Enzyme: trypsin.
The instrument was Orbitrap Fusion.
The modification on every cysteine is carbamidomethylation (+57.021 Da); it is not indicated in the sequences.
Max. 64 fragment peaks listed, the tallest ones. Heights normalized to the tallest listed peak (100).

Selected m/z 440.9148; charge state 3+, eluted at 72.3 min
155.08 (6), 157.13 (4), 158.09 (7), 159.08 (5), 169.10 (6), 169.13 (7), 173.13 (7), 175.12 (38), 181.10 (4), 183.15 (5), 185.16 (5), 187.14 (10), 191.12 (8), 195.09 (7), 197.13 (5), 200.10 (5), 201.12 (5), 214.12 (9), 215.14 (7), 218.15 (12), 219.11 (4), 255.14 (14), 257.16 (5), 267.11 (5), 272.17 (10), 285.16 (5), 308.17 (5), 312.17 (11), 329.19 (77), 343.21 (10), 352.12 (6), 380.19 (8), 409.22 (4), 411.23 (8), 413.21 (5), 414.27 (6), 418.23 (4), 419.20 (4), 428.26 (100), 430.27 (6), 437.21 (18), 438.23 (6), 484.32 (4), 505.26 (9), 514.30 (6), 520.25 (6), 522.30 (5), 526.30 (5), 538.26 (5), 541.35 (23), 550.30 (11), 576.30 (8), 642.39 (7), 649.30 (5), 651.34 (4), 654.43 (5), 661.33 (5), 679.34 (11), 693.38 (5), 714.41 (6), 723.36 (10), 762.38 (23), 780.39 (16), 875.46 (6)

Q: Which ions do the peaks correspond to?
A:
ion	m/z
internal GP	155.08
y1-NH3	158.09
y1	175.12
internal HG	195.09
a2	215.14
b4^2+	219.11
y2-NH3	255.14
internal EH	267.11
y2	272.17
internal HGL	308.17
y3-NH3	312.17
y3	329.19
b3	380.19
a4	409.22
y4-NH3	411.23
b4-H2O	419.20
y4	428.26
b4	437.21
b8-H2O^2+	438.23
a5	522.30
y5	541.35
b5	550.30
y6	642.39
a6	651.34
b6-H2O	661.33
b6	679.34
b7-H2O	762.38
b7	780.39
b8-H2O	875.46

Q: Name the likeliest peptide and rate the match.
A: LEHGLETLVGPR
Posterior probability: 0.99

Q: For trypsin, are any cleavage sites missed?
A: Missed sites: 0.